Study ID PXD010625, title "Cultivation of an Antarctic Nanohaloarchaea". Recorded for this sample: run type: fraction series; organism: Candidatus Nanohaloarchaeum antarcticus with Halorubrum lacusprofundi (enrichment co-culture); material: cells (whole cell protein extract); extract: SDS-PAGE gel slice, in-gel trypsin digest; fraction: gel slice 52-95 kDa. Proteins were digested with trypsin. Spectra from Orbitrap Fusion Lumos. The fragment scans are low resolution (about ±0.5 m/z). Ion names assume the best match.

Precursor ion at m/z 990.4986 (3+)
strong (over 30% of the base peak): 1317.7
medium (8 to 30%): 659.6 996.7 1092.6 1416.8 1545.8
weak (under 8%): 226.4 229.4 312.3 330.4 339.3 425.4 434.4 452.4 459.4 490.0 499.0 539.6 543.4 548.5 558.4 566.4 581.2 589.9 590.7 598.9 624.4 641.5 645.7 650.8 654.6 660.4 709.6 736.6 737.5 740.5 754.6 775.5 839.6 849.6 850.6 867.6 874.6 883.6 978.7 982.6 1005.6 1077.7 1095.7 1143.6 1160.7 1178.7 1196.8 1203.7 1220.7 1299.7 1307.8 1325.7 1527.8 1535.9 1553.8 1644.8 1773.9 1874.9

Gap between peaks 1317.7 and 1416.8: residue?
Gap: 99.1 | Match: valine (V) | Residue mass: 99.1

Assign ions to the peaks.
775.5 is y6; 874.6 is y7 +V; 1005.6 is y8 +M; 1092.6 is y9 +S; 1220.7 is y10 +Q; 1317.7 is y11 +P; 659.6 is y11^2; 1416.8 is y12 +V; 1545.8 is y13 +E; 1644.8 is y14 +V; 1773.9 is y15 +E; 1874.9 is y16 +T; 641.5 is b6; 754.6 is b7 +L; 867.6 is b8 +L; 996.7 is b9 +E; 1095.7 is b10 +V; 1196.8 is b11 +T; 1325.7 is b12 +E; 1553.8 is b14 +VE; 1203.7 is y10-NH3; 1299.7 is y11-H2O; 1527.8 is y13-H2O; 339.3 is b3-NH3; 624.4 is b6-NH3; 737.5 is b7-NH3; 849.6 is b8-H2O; 1077.7 is b10-H2O; 1178.7 is b11-H2O; 839.6 is a8

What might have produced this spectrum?
QQVIDGLLEVTEVEVPQSMVDQEIDR
Reliability: 99%

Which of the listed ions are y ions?
y6, y7, y8, y9, y10, y11, y12, y13, y14, y15 and y16.